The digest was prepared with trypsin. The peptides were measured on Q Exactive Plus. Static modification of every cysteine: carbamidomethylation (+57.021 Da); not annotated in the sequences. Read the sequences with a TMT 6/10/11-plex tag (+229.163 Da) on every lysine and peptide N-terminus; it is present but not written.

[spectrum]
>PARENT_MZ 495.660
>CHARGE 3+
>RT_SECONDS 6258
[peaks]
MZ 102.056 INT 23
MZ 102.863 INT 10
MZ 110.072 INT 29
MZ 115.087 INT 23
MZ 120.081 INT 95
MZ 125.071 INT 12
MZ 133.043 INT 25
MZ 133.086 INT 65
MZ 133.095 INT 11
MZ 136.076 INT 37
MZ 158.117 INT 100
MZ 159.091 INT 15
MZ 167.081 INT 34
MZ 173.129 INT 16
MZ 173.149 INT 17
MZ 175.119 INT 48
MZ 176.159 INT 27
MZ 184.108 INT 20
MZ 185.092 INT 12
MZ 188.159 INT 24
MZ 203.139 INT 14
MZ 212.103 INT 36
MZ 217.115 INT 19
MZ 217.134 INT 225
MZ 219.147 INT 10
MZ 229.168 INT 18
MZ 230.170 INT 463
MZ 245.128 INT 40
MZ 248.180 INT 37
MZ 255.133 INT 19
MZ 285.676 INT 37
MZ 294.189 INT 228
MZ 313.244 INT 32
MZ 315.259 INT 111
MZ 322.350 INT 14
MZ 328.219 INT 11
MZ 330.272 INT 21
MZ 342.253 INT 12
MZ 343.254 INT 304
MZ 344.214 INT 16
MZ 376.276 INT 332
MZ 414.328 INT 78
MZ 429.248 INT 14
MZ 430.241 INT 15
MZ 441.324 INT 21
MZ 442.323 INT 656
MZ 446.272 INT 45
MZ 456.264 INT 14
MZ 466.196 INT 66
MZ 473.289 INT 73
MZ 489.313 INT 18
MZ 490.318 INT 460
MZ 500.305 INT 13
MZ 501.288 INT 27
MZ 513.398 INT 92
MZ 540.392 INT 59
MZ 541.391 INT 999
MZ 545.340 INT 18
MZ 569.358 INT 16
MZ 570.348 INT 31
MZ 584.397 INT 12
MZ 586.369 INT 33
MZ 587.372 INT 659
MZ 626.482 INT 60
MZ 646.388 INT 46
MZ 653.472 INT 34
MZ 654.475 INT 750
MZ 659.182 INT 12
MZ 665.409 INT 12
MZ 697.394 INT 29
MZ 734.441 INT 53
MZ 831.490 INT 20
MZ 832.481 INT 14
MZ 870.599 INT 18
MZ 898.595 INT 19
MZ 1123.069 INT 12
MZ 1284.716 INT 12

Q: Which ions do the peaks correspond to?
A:
376.276 y1
490.318 y2
587.372 y3
294.189 y3(2+)
734.441 y4
831.490 y5
343.254 b1
442.323 b2
541.391 b3
654.475 b4
898.595 b6
473.289 y2-NH3
569.358 y3-H2O
570.348 y3-NH3
285.676 y3-NH3(2+)
315.259 a1
414.328 a2
513.398 a3
626.482 a4
870.599 a6
184.108 internal PN-CO
212.103 internal PN
217.134 internal PF-CO
245.128 internal PF
120.081 immonium F
230.170 cleaved tag

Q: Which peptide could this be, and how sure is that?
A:
1. LVVLPFPNK (99%)

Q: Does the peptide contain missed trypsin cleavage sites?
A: Missed sites: 0.

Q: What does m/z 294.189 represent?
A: m/z: 294.189 | Ion: y3(2+) | Description: the last 3 residues (PNK), charge 2+